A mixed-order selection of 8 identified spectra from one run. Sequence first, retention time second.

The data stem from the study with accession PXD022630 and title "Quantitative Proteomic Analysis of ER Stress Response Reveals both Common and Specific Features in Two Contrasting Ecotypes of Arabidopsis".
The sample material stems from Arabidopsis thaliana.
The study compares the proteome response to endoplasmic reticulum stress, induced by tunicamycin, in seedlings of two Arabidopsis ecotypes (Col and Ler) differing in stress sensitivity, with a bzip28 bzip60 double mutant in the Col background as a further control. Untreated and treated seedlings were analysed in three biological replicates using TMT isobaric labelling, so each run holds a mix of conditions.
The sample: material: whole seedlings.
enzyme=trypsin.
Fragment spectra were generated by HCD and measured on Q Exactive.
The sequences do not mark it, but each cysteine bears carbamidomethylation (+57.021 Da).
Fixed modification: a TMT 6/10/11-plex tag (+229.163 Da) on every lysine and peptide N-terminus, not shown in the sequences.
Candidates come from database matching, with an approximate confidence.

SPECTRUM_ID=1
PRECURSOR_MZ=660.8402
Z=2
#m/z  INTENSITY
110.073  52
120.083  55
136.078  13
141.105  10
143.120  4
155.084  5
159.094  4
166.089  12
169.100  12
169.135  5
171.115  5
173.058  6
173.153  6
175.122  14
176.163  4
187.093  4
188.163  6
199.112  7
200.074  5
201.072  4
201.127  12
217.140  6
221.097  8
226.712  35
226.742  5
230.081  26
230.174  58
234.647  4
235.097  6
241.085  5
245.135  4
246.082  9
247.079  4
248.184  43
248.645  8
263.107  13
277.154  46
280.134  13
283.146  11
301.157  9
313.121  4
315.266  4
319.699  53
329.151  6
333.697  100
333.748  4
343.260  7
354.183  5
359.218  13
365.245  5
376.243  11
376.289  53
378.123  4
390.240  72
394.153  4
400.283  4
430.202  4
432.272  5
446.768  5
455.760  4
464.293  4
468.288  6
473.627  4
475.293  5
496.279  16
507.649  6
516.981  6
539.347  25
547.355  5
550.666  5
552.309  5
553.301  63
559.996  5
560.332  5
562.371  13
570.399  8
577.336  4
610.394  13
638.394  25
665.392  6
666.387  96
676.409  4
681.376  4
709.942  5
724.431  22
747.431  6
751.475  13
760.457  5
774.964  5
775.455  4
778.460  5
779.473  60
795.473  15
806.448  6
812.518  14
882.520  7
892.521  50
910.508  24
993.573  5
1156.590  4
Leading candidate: EHGLLMMNF
ID confidence: 0.99
Assigned peaks: 333.697 b4²⁺ | 666.387 b4 | 390.240 b5²⁺ | 553.301 b3 | 779.473 b5 | 230.174 whole tag | 120.083 imm. F | 110.073 imm. H | 638.394 a4 | 910.508 b6 | 496.279 b2 | 751.475 a5 | 263.107 y2-NH3 | 280.134 y2 | 359.218 b1 | 166.089 y1 | 882.520 a6 | 217.140 LM-CO internal | 468.288 a2 | 171.115 GL internal | 455.760 b6²⁺ | 245.135 LM internal | 143.120 GL-CO internal | 394.153 y3-NH3
Elution time: 36.7 minutes

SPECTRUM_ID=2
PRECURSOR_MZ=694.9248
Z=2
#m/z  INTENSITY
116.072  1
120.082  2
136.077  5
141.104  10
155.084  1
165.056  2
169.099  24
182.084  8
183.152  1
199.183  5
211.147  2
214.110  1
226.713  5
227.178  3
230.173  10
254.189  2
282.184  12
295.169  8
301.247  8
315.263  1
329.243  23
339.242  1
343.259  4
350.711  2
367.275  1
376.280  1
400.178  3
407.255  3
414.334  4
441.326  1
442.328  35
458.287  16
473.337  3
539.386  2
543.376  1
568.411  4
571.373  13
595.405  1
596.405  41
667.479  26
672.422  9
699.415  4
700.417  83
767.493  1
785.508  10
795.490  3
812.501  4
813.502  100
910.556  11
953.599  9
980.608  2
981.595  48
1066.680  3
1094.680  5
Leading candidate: LDLELPALLY
ID confidence: 0.99
Assigned peaks: 813.502 b5 | 700.417 b4 | 981.595 b7 | 169.099 PA internal | 458.287 b2 | 571.373 b3 | 282.184 LPA internal | 910.556 b6 | 141.104 PA-CO internal | 230.173 whole tag | 785.508 a5 | 953.599 a7 | 672.422 a4 | 182.084 y1 | 295.169 y2 | 1094.680 b8 | 136.077 imm. Y | 199.183 LL-CO internal | 343.259 b1 | 795.490 b5-H2O | 227.178 LL internal | 1066.680 a8 | 211.147 LP internal | 315.263 a1 | 543.376 a3 | 183.152 LP-CO internal
Elution time: 58.5 minutes

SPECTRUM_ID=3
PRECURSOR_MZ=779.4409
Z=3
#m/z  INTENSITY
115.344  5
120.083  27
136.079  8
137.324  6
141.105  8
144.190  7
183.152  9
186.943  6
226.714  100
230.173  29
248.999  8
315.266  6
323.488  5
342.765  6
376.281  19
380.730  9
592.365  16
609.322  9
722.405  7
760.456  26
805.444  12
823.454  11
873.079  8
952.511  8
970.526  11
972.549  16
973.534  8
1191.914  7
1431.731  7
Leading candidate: YSEITFPILAPDPATN[+0.9840]K
ID confidence: 0.95
Assigned peaks: 230.173 whole tag | 120.083 imm. F | 760.456 y5 | 376.281 y1 | 972.549 y7 | 592.365 y3 | 805.444 b5-H2O | 823.454 b5 | 970.526 b6 | 609.322 b3 | 380.730 y5²⁺ | 952.511 b6-H2O | 136.079 imm. Y | 722.405 b4
Elution time: 45.9 minutes

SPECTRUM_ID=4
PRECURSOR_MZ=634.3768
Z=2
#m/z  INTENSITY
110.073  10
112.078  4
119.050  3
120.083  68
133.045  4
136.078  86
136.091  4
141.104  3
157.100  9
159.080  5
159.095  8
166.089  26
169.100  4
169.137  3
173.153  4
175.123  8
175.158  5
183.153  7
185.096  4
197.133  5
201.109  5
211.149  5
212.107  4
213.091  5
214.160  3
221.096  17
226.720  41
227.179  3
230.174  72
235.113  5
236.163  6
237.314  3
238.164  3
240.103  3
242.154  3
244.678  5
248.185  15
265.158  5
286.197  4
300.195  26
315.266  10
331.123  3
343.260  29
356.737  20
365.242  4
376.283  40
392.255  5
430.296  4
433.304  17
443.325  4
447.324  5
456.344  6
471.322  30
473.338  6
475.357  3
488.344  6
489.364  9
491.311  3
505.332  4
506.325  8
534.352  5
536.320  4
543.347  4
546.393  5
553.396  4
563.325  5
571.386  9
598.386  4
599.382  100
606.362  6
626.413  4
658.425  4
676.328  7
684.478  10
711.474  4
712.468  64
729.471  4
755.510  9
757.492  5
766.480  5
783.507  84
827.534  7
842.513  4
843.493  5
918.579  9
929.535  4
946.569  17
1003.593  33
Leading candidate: LQQLAYGVF
ID confidence: 0.99
Assigned peaks: 599.382 b3 | 136.078 imm. Y | 783.507 b5 | 230.174 whole tag | 120.083 imm. F | 712.468 b4 | 1003.593 b7 | 471.322 b2 | 343.260 b1 | 166.089 y1 | 946.569 b6 | 221.096 YG internal | 684.478 a4 | 315.266 a1 | 571.386 a3 | 755.510 a5 | 157.100 GV internal | 918.579 a6 | 766.480 b5-NH3 | 265.158 y2 | 235.113 AY internal | 443.325 a2 | 214.160 QL-CO internal | 242.154 QL internal
Elution time: 46.6 minutes

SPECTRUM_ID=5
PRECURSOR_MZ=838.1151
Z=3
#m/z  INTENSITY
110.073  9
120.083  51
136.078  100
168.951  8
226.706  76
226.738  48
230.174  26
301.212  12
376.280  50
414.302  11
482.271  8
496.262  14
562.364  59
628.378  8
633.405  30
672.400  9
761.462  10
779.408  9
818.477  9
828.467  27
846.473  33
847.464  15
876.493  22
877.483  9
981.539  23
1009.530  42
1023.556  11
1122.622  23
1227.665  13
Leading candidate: AIGGSGSSYLYGFFDQAWK
ID confidence: 0.99
Assigned peaks: 136.078 imm. Y | 562.364 y2 | 120.083 imm. F | 376.280 y1 | 1009.530 b9 | 846.473 b8 | 633.405 y3 | 828.467 b8-H2O | 230.174 whole tag | 981.539 a9 | 1122.622 b10 | 876.493 y5 | 847.464 b8 isotope | 1227.665 y8 | 301.212 b1 | 414.302 b2 | 1023.556 y6 | 761.462 y4 | 672.400 b6 | 818.477 a8 | 877.483 y5 isotope
Elution time: 50.4 minutes

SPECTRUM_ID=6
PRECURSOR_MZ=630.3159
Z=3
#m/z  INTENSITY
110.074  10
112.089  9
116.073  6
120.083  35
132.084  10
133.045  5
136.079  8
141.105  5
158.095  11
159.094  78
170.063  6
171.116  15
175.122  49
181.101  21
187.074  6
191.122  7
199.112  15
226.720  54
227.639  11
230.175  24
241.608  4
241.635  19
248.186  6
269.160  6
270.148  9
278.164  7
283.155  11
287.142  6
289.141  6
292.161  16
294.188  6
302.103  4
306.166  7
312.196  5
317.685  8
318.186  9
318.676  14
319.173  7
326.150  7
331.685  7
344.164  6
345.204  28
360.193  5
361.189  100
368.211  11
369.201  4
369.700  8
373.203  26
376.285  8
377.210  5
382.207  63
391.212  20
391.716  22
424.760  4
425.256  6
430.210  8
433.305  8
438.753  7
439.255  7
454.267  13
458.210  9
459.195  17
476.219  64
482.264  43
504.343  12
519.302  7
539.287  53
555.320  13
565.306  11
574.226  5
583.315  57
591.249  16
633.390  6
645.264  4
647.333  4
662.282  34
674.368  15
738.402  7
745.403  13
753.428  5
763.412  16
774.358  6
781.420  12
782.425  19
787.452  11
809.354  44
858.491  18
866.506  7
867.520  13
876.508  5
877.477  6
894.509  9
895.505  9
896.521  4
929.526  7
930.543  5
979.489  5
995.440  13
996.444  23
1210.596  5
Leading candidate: DHTPTLWFADN[+0.9840]GER
ID confidence: 0.99
Assigned peaks: 361.189 y3 | 159.094 imm. W | 476.219 y4 | 382.207 b5-H2O²⁺ | 583.315 b3 | 175.122 y1 | 809.354 y7 | 482.264 b2 | 120.083 imm. F | 662.282 y6 | 345.204 b1 | 230.175 whole tag | 181.101 y3²⁺ | 391.212 b5²⁺ | 241.635 b2²⁺ | 459.195 y4-NH3 | 591.249 y5 | 292.161 b3²⁺ | 763.412 b5-H2O | 199.112 TP internal | 171.116 TP-CO internal | 555.320 a3 | 995.440 y8 | 454.267 a2 | 781.420 b5 | 283.155 b3-H2O²⁺ | 158.095 y1-NH3 | 565.306 b3-H2O | 110.074 imm. H | 895.505 b6 isotope | 458.210 y4-H2O | 894.509 b6 | 112.089 imm. R-NH3 | 439.255 b6-H2O²⁺ isotope | 438.753 b6-H2O²⁺ | 331.685 b4-H2O²⁺ | 866.506 a6 | 344.164 y3-NH3 | 187.074 AD internal | 287.142 y2-NH3 | 294.188 PTL-H2O internal | 753.428 a5 | 876.508 b6-H2O | 574.226 y5-NH3 | 312.196 PTL internal | 896.521 b6 2nd isotope | 645.264 y6-NH3 | 302.103 ADN[+0.9840] internal
Elution time: 26.1 minutes

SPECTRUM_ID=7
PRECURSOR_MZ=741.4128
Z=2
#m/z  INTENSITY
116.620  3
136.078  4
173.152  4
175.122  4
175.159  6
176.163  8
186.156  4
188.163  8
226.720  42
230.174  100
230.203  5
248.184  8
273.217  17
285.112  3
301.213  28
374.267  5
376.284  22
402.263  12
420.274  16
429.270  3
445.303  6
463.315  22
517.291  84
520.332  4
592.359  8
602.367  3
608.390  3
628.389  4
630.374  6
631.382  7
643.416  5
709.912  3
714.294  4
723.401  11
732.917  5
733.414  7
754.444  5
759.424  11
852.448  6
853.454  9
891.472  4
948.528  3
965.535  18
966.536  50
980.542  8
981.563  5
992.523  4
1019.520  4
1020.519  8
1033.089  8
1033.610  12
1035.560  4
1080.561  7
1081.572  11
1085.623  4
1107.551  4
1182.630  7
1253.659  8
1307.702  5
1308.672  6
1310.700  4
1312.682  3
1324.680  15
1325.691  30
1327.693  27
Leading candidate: ATN[+0.9840]LEMESK
ID confidence: 0.99
Assigned peaks: 230.174 whole tag | 517.291 b3 | 301.213 b1 | 463.315 y2 | 376.284 y1 | 965.535 y6 | 273.217 a1 | 402.263 b2 | 723.401 y4 | 759.424 b5 | 592.359 y3 | 1080.561 y7 | 445.303 y2-H2O | 630.374 b4 | 852.448 y5 | 374.267 a2 | 1019.520 b7
Elution time: 16.1 minutes

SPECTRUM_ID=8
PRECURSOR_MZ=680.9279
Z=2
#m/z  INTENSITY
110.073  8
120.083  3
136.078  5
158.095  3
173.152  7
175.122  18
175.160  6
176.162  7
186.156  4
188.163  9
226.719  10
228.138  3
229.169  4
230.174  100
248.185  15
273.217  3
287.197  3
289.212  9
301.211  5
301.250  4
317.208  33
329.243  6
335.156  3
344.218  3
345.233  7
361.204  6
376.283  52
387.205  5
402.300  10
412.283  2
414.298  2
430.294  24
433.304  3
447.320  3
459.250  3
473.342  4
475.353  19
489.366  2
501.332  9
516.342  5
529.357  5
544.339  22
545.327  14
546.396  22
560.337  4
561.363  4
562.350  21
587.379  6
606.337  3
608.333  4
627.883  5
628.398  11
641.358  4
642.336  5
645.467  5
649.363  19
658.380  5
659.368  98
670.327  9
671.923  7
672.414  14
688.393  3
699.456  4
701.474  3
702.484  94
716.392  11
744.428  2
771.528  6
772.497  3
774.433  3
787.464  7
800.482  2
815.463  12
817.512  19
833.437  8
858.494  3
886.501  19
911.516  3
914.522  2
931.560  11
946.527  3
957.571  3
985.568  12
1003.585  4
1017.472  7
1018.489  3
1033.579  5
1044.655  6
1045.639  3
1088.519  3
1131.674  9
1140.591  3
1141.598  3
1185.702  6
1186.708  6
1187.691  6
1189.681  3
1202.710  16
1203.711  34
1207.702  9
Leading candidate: SLNN[+0.9840]GVAVK
ID confidence: 0.99
Assigned peaks: 230.174 whole tag | 659.368 b4 | 702.484 y5 | 376.283 y1 | 317.208 b1 | 430.294 b2 | 544.339 b3 | 546.396 y3 | 817.512 y6 | 886.501 b7 | 475.353 y2 | 672.414 parent-NH3²⁺ | 985.568 b8 | 815.463 b6 | 931.560 y7 | 716.392 b5 | 402.300 a2 | 289.212 a1 | 787.464 a6 | 671.923 parent-H2O²⁺ | 1044.655 y8 | 645.467 y4 | 516.342 a3 | 642.336 b4-NH3 | 641.358 b4-H2O | 858.494 a7 | 957.571 a8 | 688.393 a5 | 228.138 LN internal | 412.283 b2-H2O | 914.522 y7-NH3 | 800.482 y6-NH3
Elution time: 16.1 minutes